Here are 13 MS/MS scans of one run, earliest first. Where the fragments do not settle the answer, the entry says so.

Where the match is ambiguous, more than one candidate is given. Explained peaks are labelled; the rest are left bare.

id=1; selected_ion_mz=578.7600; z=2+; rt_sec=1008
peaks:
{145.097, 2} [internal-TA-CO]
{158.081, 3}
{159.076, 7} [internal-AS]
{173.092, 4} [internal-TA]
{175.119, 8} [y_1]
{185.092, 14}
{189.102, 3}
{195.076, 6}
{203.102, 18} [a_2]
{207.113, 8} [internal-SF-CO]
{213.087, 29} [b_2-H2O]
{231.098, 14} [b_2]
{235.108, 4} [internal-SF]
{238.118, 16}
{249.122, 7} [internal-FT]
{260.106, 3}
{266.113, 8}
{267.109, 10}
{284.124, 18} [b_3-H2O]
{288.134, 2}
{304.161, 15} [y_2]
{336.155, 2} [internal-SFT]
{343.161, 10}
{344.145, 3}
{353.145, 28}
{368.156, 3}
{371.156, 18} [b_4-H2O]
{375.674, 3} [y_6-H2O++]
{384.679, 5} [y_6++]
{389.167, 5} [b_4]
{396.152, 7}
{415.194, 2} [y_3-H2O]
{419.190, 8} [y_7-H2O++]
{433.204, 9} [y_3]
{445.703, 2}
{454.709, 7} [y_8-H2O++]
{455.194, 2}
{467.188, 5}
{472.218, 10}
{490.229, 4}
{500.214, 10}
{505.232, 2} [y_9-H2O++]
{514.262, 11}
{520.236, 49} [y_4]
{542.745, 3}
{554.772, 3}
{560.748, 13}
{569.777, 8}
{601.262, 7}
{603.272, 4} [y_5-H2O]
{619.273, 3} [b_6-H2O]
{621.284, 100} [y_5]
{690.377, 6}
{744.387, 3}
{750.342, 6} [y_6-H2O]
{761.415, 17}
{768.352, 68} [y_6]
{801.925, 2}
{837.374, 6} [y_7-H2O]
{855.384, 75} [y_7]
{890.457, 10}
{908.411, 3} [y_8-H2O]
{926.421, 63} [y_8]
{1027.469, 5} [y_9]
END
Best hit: ETASFTSEER
Confidence in the match: almost certain
Other contenders: none found
PTMs: none | Share of listed intensity explained: 71% | Stretches of unproven order: none

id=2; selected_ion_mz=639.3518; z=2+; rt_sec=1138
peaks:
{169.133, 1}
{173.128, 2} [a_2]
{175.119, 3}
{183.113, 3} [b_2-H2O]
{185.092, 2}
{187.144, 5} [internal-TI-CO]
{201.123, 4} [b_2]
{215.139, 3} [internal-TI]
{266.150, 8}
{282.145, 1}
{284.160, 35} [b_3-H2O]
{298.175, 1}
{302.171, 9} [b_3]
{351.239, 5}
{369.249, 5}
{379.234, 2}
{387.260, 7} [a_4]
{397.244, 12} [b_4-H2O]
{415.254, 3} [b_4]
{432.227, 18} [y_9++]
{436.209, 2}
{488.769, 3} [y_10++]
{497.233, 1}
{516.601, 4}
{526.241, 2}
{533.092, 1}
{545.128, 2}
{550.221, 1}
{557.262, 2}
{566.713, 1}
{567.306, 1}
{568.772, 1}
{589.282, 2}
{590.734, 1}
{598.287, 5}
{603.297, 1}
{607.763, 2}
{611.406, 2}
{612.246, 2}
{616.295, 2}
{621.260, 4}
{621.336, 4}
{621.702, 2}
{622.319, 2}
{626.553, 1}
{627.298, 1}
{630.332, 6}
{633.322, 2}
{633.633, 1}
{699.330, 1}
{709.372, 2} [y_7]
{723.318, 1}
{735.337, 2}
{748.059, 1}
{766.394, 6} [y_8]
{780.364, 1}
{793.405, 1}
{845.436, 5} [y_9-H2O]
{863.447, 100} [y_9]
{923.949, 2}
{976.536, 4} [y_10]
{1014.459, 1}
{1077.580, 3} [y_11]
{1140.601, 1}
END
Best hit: VTTIPGGTTTTTK
Confidence in the match: highly likely
Other contenders: none found
PTMs: none | Share of listed intensity explained: 69% | Stretches of unproven order: V1-T2, G7-K13

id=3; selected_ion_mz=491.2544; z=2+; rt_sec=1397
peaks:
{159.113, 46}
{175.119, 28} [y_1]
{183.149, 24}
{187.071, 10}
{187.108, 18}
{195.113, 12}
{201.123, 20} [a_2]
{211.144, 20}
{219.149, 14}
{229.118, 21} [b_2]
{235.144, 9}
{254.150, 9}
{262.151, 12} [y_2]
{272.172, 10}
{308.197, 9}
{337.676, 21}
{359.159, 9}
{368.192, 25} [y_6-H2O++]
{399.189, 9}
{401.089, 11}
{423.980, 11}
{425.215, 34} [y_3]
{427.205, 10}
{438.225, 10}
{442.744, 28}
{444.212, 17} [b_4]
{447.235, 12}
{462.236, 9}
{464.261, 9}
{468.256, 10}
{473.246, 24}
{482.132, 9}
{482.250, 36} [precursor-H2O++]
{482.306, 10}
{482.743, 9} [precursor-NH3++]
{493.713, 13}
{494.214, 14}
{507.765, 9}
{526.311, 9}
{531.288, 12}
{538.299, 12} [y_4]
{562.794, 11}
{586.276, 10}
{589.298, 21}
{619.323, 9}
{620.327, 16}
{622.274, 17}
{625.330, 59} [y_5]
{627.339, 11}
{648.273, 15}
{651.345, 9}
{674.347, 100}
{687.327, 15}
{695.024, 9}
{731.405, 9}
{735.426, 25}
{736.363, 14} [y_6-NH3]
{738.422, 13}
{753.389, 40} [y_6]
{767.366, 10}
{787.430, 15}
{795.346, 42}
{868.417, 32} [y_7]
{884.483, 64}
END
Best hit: LDQSLYSR
Confidence in the match: almost certain
Other contenders: none found
PTMs: none | Share of listed intensity explained: 30% | Stretches of unproven order: none

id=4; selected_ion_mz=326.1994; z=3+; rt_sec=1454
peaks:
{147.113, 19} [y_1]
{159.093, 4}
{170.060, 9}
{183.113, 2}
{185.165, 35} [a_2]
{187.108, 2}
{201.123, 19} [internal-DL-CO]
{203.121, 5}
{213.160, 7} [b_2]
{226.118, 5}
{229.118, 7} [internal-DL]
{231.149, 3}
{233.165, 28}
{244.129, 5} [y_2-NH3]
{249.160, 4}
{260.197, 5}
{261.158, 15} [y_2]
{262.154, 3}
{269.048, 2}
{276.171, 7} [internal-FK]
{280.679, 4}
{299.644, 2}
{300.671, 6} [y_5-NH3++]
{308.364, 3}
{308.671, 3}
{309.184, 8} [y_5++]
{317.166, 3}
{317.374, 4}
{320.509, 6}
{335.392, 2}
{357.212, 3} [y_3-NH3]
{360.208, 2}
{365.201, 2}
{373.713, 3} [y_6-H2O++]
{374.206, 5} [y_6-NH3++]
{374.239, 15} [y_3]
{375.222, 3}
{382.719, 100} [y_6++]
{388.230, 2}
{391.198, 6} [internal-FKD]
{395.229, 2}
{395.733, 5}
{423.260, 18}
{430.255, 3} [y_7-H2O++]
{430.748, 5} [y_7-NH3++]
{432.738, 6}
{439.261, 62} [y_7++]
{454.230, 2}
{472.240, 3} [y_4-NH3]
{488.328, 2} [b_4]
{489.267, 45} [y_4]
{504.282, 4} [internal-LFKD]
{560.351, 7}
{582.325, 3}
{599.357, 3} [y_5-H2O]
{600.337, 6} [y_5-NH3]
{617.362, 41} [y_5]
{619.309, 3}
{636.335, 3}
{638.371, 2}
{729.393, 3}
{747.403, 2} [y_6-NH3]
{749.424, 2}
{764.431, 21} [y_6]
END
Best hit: VLFKDLNK
Confidence in the match: almost certain
Other contenders: none found
PTMs: none | Share of listed intensity explained: 74% | Stretches of unproven order: none

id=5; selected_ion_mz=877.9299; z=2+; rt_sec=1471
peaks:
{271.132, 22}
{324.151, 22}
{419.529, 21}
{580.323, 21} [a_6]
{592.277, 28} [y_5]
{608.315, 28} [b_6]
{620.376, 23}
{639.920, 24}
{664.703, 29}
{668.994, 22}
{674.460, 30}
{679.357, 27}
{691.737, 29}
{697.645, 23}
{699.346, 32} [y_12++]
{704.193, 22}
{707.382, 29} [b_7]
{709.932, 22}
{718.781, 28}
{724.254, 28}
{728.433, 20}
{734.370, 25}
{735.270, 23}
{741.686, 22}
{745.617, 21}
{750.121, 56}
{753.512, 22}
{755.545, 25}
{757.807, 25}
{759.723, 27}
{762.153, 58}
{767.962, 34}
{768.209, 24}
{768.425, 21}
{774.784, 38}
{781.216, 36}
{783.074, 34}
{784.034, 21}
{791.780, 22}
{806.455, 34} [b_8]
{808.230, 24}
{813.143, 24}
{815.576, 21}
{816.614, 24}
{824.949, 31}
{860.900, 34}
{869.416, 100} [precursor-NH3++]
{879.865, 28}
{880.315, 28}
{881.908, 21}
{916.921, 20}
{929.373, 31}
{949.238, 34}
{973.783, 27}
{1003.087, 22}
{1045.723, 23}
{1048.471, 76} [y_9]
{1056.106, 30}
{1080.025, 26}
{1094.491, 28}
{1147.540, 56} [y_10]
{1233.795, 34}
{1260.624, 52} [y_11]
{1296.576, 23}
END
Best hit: NGVSHLVVQNDQEGMK
Confidence in the match: highly likely
Other contenders: none found
PTMs: none | Share of listed intensity explained: 24% | Stretches of unproven order: N1-S4, Q9-D11, Q12-K16

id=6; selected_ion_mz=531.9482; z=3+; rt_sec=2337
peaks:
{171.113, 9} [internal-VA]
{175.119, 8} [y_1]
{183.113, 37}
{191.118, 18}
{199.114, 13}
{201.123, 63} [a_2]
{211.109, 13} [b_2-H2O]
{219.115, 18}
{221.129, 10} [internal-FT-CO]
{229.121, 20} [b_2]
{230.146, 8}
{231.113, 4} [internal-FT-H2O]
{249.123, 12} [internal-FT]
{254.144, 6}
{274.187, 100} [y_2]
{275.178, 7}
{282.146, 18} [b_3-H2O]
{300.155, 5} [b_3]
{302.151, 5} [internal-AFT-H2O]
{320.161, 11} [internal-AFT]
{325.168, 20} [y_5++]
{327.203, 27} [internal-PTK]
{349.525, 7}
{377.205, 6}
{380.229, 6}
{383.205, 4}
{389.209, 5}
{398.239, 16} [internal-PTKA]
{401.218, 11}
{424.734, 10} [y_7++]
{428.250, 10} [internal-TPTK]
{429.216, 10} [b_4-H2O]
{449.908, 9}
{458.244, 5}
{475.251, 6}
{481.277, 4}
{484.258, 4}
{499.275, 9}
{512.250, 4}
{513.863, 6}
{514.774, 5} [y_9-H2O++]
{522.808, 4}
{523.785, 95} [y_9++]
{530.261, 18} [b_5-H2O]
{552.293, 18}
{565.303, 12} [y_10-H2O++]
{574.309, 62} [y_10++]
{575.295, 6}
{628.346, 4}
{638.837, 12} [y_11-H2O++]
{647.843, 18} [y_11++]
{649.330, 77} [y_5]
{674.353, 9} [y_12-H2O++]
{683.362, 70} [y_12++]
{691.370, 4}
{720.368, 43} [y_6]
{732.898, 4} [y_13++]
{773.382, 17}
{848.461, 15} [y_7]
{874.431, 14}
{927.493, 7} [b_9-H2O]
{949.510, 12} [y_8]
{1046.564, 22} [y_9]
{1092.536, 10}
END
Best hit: EVAFTPTKAPYDVR
Confidence in the match: almost certain
Other contenders: none found
PTMs: none | Share of listed intensity explained: 76% | Stretches of unproven order: P10-D12

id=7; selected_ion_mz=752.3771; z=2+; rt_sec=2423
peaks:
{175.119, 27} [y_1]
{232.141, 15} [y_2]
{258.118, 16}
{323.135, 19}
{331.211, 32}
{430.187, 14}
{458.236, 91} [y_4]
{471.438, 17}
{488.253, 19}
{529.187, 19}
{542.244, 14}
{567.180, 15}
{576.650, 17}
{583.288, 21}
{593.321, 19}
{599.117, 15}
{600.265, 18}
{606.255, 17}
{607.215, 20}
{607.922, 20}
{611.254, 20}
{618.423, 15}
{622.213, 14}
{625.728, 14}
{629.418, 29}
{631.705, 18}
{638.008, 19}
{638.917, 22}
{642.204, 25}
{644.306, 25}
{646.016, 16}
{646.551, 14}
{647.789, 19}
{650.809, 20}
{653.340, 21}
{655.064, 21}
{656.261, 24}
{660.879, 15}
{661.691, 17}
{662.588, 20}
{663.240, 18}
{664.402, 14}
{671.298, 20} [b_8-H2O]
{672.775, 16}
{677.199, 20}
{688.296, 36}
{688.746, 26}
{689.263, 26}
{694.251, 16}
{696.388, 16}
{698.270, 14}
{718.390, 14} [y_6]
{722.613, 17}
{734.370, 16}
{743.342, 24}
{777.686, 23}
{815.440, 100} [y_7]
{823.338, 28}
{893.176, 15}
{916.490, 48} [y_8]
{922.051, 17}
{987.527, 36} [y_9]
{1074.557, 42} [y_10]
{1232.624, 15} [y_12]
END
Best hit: EAASASATPFIPEGR
Confidence in the match: almost certain
Other contenders: none found
PTMs: none | Share of listed intensity explained: 28% | Stretches of unproven order: E1-A3, S4-A5, F10-I11, P12-E13

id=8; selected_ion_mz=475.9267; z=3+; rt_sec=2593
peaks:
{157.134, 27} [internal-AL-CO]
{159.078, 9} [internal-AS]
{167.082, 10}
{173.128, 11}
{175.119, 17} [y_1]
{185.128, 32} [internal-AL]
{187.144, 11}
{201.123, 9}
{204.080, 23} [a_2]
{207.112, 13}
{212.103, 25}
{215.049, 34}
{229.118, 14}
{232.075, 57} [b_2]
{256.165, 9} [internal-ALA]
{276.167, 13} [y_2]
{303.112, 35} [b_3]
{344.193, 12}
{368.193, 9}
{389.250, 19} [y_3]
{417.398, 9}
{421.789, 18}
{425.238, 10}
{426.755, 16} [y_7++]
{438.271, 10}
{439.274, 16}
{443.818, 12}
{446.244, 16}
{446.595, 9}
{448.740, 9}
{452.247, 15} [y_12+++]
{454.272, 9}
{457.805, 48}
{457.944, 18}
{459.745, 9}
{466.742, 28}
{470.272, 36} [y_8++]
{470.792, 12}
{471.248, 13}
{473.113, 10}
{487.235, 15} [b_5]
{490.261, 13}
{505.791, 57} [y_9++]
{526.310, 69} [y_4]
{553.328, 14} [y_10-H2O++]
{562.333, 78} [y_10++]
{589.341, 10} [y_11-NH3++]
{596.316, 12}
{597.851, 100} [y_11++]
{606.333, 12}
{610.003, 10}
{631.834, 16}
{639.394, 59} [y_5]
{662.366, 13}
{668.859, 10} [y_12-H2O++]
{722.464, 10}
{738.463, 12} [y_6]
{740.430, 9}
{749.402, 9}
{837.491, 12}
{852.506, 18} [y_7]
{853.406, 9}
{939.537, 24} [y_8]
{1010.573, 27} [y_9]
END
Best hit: AC(cam)ALASNVLHLTR
Confidence in the match: almost certain
Other contenders: none found
PTMs: carbamidomethylation on C2 | Share of listed intensity explained: 60% | Stretches of unproven order: none

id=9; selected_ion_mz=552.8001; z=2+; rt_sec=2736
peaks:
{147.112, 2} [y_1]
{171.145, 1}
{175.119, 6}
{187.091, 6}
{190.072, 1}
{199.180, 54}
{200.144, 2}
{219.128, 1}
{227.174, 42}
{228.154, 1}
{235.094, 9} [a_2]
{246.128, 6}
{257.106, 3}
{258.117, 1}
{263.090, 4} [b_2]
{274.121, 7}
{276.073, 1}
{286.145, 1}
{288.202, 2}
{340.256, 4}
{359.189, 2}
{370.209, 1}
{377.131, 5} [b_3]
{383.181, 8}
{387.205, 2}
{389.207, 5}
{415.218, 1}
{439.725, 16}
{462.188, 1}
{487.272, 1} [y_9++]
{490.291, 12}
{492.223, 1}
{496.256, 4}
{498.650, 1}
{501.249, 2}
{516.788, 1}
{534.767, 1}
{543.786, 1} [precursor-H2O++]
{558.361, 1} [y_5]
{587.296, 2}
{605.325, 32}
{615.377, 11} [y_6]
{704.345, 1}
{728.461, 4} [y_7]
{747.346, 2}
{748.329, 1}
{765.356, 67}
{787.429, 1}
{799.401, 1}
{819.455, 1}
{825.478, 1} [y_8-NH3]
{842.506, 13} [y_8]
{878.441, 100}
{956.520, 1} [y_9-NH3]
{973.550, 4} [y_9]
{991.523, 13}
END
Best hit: MMNLGAQLVK
Confidence in the match: highly likely
Other contenders: none found
PTMs: none | Share of listed intensity explained: 12% | Stretches of unproven order: A6-V9
Further peaks fit a co-eluting peptide: LLLC(cam)DTTLR [z=2] - y_1 at 175.12; b_2 at 227.17; y_2 at 288.20; b_3 at 340.26; y_5 at 605.33; y_6 at 765.36; y_7 at 878.44; y_8 at 991.52

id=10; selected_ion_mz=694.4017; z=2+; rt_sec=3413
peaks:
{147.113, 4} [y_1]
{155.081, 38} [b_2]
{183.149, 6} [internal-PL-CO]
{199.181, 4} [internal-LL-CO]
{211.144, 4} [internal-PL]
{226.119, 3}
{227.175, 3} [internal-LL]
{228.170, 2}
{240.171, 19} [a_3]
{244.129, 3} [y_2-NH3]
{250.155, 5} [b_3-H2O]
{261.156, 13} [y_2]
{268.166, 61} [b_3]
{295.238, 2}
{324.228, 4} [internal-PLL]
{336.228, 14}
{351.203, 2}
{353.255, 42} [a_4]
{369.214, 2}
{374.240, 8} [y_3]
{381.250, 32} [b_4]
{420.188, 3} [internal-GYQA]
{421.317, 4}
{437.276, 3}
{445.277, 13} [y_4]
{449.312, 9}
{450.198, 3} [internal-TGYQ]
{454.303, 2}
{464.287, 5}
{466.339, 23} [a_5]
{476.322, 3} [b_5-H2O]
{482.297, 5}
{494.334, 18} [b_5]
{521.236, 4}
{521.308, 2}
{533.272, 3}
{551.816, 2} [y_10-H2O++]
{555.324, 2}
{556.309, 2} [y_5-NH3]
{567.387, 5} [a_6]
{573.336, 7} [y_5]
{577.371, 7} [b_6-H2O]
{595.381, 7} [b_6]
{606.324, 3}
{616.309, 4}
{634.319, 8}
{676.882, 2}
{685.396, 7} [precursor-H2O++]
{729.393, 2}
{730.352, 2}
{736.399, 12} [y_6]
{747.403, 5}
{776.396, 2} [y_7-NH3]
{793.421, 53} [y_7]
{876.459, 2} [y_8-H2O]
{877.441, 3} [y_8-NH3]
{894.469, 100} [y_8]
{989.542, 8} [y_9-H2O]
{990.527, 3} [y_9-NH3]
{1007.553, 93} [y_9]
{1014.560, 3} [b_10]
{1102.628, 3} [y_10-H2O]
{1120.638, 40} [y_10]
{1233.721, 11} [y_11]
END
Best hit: GPLLLTGYQALNK
Confidence in the match: almost certain
Other contenders: none found
PTMs: none | Share of listed intensity explained: 88% | Stretches of unproven order: G1-P2

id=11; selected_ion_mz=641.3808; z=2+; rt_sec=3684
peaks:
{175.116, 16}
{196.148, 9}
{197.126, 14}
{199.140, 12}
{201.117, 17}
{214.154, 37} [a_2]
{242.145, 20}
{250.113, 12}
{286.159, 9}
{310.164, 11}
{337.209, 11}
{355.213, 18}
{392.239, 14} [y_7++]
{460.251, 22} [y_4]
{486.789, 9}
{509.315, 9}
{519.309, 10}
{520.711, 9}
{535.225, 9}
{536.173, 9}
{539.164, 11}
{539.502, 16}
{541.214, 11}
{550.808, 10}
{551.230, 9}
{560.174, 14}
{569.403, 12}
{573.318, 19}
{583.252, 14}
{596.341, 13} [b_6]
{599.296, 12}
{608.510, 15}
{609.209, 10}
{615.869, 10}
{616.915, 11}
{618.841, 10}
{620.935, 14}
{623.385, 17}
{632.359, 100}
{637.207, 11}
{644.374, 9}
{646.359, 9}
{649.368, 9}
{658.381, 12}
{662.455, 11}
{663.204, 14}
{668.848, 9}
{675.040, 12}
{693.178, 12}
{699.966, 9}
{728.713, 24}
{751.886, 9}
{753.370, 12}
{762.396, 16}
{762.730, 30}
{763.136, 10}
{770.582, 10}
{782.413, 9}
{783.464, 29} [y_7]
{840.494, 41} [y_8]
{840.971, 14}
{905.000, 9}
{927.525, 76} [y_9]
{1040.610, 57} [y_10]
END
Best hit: QLLSGPLLEVGR
Confidence in the match: almost certain
Other contenders: none found
PTMs: none | Share of listed intensity explained: 27% | Stretches of unproven order: Q1-L2, E9-R12

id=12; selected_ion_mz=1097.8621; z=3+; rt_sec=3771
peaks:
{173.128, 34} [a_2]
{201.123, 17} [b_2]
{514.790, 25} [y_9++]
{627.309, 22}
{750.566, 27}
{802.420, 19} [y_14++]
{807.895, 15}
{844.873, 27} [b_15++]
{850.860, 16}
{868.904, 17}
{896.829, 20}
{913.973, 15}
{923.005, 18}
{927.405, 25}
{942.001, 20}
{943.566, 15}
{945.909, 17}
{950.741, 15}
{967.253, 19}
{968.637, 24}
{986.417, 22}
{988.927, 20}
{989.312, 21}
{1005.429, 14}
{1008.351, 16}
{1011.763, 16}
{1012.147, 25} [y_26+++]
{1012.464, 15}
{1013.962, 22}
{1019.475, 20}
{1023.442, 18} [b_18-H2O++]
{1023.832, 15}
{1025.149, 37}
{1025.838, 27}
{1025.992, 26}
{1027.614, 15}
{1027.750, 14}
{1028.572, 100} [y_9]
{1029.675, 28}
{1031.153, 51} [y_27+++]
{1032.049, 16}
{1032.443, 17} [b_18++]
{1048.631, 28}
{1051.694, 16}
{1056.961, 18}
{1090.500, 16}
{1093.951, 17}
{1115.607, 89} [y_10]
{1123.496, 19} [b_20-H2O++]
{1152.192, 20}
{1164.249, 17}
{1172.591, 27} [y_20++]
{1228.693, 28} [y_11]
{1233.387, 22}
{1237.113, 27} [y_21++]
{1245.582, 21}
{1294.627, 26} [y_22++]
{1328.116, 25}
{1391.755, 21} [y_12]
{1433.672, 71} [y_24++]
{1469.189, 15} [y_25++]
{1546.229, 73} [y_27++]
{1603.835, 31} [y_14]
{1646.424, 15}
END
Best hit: TVGPADYDEERPEQTPDYLSPTDVVTLQR
Confidence in the match: highly likely
Other contenders: none found
PTMs: none | Share of listed intensity explained: 47% | Stretches of unproven order: T1-V2, D6-Y7, E10-T15, P16-D17, P21-R29

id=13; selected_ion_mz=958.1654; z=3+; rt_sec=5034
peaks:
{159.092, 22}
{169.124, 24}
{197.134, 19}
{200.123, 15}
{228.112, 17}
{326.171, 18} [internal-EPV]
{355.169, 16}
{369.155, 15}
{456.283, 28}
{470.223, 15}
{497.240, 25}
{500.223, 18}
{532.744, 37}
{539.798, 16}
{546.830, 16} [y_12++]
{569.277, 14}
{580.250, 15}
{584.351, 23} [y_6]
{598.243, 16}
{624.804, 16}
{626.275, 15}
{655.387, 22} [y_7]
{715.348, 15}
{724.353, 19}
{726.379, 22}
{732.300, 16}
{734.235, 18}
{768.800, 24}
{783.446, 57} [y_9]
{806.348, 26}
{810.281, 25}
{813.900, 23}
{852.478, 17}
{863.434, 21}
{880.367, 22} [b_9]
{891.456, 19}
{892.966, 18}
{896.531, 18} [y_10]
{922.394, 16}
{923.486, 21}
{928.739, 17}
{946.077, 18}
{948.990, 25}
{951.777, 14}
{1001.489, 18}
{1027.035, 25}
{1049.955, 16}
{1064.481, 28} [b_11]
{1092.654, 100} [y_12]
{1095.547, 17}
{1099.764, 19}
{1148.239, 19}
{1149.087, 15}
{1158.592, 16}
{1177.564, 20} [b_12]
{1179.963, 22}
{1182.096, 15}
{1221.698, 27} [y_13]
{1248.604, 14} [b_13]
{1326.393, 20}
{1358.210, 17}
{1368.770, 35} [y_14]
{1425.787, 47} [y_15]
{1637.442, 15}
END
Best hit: QPC(cam)PDPGAGIALAQAGFEPVLGAAGAPALR
Confidence in the match: more likely than not
Other contenders: PQC(cam)PDPGAGIALAQAGFEPVLGAAGAPALR (less likely)
The peaks leave doubt about the order of one residue pair.

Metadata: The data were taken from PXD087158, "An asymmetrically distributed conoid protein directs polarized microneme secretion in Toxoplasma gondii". organism=Toxoplasma gondii ME49. Recorded for this sample: extract: streptavidin enrichment of biotinylated proteins, in-gel tryptic digest. Proteolysis was carried out with trypsin.